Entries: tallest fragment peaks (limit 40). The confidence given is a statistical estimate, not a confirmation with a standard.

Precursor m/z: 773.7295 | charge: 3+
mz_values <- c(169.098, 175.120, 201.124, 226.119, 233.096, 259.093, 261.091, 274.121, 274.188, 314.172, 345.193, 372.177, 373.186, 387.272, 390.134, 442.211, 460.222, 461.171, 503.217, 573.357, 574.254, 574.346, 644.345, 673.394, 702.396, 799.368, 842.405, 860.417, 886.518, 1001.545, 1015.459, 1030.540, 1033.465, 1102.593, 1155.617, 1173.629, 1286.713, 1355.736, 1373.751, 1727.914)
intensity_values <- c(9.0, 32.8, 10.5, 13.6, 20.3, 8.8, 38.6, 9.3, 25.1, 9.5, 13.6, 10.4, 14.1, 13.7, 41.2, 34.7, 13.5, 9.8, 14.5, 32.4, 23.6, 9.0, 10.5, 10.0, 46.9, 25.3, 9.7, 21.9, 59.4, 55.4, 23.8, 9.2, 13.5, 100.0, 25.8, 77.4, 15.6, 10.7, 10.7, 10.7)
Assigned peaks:
169.10,internal AP
175.12,y1
201.12,internal SL
226.12,internal PAG
233.10,a2
259.09,internal EE
261.09,b2
274.19,y2
314.17,internal ELA
372.18,internal EEL
373.19,internal PAGF
387.27,y3
390.13,b3
460.22,internal PAGFS
503.22,b4
573.36,y4
574.25,b5
702.40,y5
799.37,b8
886.52,y7
1001.55,y8
1015.46,b10-H2O
1033.47,b10
1102.59,y9
1155.62,y10-H2O
1173.63,y10
1286.71,y11
1355.74,y12-H2O
1373.75,y12
1727.91,y16-H2O
Likeliest peptide: MEELAPAGFSLATDIAEWLVR (99%)
Mods: none; Theoretical neutral mass: 2318.1617 Da; Explained intensity: 85%; Cleavages seen: 16 of 20; Protein match: Argininosuccinate lyase (argH, A0ABY3ZA43); Location: 364-384; Measured neutral mass: 2318.167 Da; Order taken from the database: M1-E2, P6-G8, I15-A16

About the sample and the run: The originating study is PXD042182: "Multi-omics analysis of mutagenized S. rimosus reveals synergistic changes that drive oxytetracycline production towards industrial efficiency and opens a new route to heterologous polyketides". The biological material was derived from Streptomyces rimosus subsp. rimosus. Conditions of this sample: material: cells. Protein digestion was performed with trypsin. Spectrometer: Q Exactive HF. These are deconvoluted peaks, so an ion of higher charge, the precursor included, can appear at its 1+ m/z.